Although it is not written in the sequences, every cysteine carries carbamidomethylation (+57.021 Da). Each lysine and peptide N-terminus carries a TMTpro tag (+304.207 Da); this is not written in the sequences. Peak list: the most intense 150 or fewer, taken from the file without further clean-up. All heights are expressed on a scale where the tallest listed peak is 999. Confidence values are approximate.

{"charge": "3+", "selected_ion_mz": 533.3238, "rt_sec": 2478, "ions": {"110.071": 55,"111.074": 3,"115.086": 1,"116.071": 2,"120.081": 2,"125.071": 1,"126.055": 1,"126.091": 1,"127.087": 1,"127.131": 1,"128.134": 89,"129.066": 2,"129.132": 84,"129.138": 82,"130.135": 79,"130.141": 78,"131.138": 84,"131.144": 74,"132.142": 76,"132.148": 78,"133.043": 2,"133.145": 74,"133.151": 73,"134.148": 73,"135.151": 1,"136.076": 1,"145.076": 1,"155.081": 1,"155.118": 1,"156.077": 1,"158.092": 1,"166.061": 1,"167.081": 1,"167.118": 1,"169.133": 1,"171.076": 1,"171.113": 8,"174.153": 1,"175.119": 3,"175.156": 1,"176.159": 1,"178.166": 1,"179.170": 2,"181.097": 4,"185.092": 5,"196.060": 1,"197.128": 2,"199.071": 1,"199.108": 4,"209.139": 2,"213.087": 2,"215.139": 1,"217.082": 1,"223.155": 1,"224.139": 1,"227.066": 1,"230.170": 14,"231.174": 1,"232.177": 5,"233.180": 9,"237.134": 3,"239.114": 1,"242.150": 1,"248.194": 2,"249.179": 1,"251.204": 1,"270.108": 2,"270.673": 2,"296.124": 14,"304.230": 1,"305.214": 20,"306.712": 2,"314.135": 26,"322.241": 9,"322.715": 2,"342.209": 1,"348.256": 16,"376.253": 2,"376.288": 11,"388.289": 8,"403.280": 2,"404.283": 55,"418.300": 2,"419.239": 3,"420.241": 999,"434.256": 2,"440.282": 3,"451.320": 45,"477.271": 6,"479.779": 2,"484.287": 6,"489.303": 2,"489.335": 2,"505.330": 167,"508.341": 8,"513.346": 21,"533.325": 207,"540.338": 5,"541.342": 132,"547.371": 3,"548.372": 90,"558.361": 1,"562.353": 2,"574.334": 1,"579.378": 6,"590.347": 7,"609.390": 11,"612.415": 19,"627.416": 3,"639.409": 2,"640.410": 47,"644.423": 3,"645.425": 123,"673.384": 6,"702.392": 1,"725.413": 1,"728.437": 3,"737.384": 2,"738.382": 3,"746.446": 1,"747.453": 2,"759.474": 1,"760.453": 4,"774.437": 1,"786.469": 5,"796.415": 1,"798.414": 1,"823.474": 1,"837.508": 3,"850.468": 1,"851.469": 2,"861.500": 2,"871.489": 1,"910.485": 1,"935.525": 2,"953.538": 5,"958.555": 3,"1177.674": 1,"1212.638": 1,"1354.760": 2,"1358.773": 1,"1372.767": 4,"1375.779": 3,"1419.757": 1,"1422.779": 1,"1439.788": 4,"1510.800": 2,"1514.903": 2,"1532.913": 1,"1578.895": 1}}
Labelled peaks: 110.071 H immonium | 111.074 H immonium isotope | 127.131 tag reporter | 128.134 tag reporter | 129.132 tag reporter | 129.138 tag reporter | 130.135 tag reporter | 130.141 tag reporter | 131.138 tag reporter | 131.144 tag reporter | 132.142 tag reporter | 132.148 tag reporter | 133.145 tag reporter | 133.151 tag reporter | 134.148 tag reporter | 135.151 tag reporter | 296.124 internal-PTD-H2O | 305.214 cleaved tag | 314.135 internal-PTD | 376.288 a1 | 404.283 b1 | 451.320 y1 | 477.271 b6++ | 479.779 y6++ | 513.346 a2 | 533.325 precursor+++ | 541.342 b2 | 548.372 y2 | 612.415 a3 | 627.416 y3-H2O | 640.410 b3 | 645.425 y3 | 760.453 y4 | 861.500 y5 | 935.525 b6-H2O | 953.538 b6 | 958.555 y6
Match: VHVPTDPPK
Reliability: near certain, 99%
Other candidates: -
Calculated monoisotopic mass: 1596.9485 Da | Error: +0.7 ppm | Explained intensity: 56% | Cleavages seen: 8 of 8 | Protein match: F-box/WD repeat-containing protein 9 (Fbxw9, A6IY33) | Location: 424-432 | Protein's organism: Rattus norvegicus | Observed mass: 1596.950 Da | Order taken from the database: none

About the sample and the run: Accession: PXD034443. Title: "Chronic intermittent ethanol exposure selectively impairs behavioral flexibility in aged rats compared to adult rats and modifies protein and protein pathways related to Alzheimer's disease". Sample: Rattus norvegicus. Sample conditions: material: hippocampus; time: aged (70 weeks old at start); tmt mix: ethanol gavage and water gavage rats; fraction: 17. Protein cleavage by trypsin. Spectra from Q Exactive HF.